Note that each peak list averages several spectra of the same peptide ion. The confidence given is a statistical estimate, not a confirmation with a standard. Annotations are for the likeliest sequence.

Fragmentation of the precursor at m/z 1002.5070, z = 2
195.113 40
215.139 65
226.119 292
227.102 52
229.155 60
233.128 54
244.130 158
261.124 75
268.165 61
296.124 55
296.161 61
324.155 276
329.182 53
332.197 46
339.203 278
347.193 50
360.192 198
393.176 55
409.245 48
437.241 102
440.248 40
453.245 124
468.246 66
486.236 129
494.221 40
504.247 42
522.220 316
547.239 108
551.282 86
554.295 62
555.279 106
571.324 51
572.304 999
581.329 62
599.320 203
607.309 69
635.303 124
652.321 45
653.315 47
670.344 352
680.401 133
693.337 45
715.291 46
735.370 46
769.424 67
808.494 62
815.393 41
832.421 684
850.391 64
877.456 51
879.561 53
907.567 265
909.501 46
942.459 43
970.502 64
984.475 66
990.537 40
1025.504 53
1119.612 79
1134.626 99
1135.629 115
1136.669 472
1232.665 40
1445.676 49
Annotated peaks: 693.337 y5, 877.456 y7 +AI, 990.537 y8 +L, 1232.665 y10 +IE, 551.282 y9-H2O^2+, 268.165 b3-H2O, 468.246 b5-H2O, 970.502 parent-CH4SO^2+
Proposed sequence: ALTEANGDIELAIENM(ox)RK (high)
Modifications: oxidation on M16
Molecular formula: C83H142N24O31S
Theoretical neutral mass: 2002.9994 Da
Backbone bonds with an ion: 4 of 17
Species: Escherichia coli

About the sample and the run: Material from Escherichia coli was analysed. Fragmentation type: HCD.